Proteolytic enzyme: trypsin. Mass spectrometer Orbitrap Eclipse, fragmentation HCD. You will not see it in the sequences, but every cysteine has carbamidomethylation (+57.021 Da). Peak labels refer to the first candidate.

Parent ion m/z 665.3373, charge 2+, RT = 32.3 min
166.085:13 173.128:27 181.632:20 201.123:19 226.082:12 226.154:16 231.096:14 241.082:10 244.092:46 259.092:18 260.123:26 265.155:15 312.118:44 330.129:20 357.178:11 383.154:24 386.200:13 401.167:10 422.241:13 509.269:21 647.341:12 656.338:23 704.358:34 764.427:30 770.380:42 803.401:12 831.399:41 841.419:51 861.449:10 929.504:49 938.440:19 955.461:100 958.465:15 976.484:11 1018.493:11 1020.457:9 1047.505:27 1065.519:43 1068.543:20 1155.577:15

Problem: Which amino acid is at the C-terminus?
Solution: F, phenylalanine.

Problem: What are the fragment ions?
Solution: [(166.085, "y1"), (231.096, "a2"), (241.082, "b2-H2O"), (259.092, "b2"), (265.155, "y2"), (312.118, "b3-H2O"), (330.129, "b3"), (383.154, "b4-H2O"), (401.167, "b4"), (656.338, "parent-H2O++"), (704.358, "y7"), (803.401, "b8-NH3"), (929.504, "y9"), (976.484, "b10-H2O"), (1047.505, "b11-H2O"), (1065.519, "b11")]

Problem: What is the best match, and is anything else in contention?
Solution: EEAAPKPPSSAVF
Certainty: 0.99

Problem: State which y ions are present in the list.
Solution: y1, y2, y7 and y9.